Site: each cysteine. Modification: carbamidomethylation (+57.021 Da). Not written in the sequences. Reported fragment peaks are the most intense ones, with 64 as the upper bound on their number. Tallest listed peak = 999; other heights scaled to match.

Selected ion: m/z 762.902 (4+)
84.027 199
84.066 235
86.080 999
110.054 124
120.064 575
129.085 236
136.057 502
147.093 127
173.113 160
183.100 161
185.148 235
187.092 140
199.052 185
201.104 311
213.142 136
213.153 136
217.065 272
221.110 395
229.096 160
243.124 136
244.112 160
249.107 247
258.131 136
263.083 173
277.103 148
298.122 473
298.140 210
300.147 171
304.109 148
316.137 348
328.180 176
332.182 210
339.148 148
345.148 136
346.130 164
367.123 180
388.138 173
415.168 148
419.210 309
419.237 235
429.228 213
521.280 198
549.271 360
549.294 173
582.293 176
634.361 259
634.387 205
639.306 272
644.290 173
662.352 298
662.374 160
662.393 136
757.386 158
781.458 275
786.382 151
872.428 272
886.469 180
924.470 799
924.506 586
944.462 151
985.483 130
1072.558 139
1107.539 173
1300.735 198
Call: DTVLVDKDADLDLAASSIVYSAFGYSGQK, probability 0.60
Measured neutral mass: 3047.579 Da
Identified fragments:
298.140,b3-H2O
429.228,b4
582.293,y5
639.306,y6
786.382,y7
944.462,y9

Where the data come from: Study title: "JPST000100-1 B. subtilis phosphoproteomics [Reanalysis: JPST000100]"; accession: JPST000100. The sample material stems from Bacillus subtilis. Sample details: extract: phosphopeptide enrichment. Digested with trypsin. The peptides were measured on TripleTOF 5600.